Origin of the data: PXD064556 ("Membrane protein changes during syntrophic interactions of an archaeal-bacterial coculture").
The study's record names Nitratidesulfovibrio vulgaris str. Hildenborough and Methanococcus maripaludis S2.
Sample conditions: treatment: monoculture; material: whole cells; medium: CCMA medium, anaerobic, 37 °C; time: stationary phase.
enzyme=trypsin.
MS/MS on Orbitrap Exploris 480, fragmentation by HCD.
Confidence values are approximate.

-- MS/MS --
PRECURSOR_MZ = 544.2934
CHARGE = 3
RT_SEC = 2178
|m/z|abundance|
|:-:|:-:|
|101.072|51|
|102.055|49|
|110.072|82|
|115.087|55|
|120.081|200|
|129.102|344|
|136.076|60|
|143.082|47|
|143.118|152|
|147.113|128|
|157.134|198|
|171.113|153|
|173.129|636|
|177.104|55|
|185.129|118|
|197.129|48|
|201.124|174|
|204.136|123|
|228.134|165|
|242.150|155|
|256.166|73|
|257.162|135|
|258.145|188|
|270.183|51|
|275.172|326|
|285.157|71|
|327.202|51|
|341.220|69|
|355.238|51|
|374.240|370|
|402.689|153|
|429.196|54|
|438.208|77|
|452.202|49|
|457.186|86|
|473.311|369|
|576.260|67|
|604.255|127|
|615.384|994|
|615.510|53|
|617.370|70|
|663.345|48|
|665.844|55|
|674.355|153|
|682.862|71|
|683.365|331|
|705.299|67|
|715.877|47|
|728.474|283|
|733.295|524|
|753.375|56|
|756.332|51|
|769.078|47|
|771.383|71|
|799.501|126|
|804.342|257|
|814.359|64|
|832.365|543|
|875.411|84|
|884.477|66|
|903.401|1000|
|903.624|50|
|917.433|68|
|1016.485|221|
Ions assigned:
m/z 903.401: b(8)
m/z 615.384: y(6)
m/z 832.365: b(7)
m/z 733.295: b(6)
m/z 374.240: y(3)
m/z 473.311: y(4)
m/z 129.102: y(1)-H2O
m/z 275.172: y(2)
m/z 728.474: y(7)
m/z 1016.485: b(9)
m/z 120.081: imm(F)
m/z 157.134: internal AL-CO
m/z 258.145: y(2)-NH3
m/z 228.134: internal VQ
m/z 242.150: internal AAV
m/z 171.113: internal VA
m/z 143.118: internal VA-CO
m/z 257.162: y(2)-H2O
m/z 147.113: y(1)
m/z 604.255: b(5)
m/z 799.501: y(8)
m/z 185.129: internal AL
m/z 457.186: b(4)
m/z 875.411: a(8)
m/z 110.072: imm(H)
m/z 256.166: internal ALA
m/z 341.220: internal AAVV
m/z 576.260: a(5)
m/z 705.299: a(6)
m/z 814.359: b(7)-H2O
m/z 115.087: internal AA-CO
m/z 177.104: a(2)
m/z 101.072: imm(Q)
m/z 327.202: internal VVQ
m/z 355.238: internal VALA
m/z 270.183: internal AVV
m/z 452.202: b(8)(2+)
m/z 102.055: imm(E)
m/z 143.082: internal AA
Peptide: GFDHFEVALAAVVQK
Estimated confidence: 0.99
Modified residues: none
Molecular formula: C76H115N19O21
Mass error: +4.2 ppm
Bond coverage: 10 of 14
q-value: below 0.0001
Protein: Phosphoenolpyruvate synthase (ppsA, Q6LY97)
Protein's organism: Methanococcus maripaludis
Neutral mass: 1629.858 Da